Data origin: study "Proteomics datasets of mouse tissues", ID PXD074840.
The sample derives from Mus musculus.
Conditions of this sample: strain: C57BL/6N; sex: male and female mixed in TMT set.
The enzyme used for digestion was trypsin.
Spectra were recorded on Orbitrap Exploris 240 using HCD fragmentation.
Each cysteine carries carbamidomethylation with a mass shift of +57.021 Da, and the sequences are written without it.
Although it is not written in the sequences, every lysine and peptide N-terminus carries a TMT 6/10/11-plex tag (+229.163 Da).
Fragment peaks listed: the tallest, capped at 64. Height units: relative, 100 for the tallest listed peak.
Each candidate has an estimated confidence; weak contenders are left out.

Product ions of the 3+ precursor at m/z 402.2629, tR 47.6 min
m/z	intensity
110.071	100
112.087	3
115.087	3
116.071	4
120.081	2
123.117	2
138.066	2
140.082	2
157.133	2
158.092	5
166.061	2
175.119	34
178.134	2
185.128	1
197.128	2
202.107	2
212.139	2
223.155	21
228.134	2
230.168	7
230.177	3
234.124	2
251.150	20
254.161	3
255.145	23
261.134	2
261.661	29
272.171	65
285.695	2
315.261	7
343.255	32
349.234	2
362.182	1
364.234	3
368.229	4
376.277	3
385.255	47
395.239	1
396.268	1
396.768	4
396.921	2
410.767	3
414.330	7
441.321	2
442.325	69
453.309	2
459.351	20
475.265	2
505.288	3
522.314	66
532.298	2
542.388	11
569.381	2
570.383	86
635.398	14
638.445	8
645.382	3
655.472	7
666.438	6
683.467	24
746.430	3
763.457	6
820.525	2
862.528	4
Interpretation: LVQIHIPR, probability 99%
Modified residues: only the fixed ones | Elemental formula: C53[13C]4H98N15[15N]O12 | Calculated monoisotopic mass: 1203.7655 Da | Mass error: +1.2 ppm | Share of listed intensity explained: 89% | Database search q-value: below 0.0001 | Taxon: Mus musculus | Order not shown by the fragments: none
Peak assignments: 110.071 = H immonium, 570.383 = b3, 442.325 = b2, 522.314 = y4, 272.171 = y2, 385.255 = y3, 175.119 = y1, 343.255 = b1, 261.661 = y4++, 683.467 = b4, 255.145 = y2-NH3, 223.155 = int. IH-CO, 251.150 = int. IH, 635.398 = y5, 542.388 = a3, 414.330 = a2, 655.472 = a4, 230.168 = whole tag, 315.261 = a1, 666.438 = b4-NH3, 763.457 = y6, 158.092 = y1-NH3, 862.528 = y7, 368.229 = y3-NH3, 254.161 = y2-H2O, 112.087 = R-NH3 immonium, 410.767 = b5++, 746.430 = y6-NH3, 364.234 = int. IHI, 505.288 = y4-NH3, 820.525 = b5, 228.134 = int. VQ